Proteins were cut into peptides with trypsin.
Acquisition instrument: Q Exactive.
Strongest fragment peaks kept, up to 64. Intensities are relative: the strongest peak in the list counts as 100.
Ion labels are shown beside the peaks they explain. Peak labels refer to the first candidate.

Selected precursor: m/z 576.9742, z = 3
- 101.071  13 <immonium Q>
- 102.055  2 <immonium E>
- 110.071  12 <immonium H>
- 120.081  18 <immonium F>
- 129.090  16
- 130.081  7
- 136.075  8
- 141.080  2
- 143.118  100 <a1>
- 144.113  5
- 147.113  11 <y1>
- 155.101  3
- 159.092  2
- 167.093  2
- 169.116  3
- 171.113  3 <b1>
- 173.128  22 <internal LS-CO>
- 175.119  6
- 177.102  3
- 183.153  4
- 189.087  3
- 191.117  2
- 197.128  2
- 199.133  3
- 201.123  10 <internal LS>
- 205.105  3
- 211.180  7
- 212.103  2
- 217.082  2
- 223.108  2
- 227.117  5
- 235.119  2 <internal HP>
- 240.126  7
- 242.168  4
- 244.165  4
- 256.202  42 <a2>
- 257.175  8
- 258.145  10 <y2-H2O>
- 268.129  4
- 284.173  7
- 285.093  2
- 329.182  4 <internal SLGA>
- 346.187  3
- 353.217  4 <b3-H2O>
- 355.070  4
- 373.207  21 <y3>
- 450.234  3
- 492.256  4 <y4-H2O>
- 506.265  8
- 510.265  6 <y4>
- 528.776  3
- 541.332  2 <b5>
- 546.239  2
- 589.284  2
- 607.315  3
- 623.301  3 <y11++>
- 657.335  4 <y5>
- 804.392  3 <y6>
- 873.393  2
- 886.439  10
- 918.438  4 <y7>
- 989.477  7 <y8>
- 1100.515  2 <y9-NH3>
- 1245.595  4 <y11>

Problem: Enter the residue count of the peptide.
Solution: 15 residues.

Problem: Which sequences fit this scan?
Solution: [Carbamidomethyl]-LLSLGAQANFFHPEK, probability 90%

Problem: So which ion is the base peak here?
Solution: Identity of m/z 143.118: a1 - the first residue (L), charge 1+, minus CO.

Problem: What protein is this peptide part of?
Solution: ARF GTPase-activating protein GIT1 (GIT1, Q9Y2X7), residues 152 to 166 (other genes whose proteins hold it: 1).

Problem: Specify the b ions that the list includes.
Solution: b1 and b5.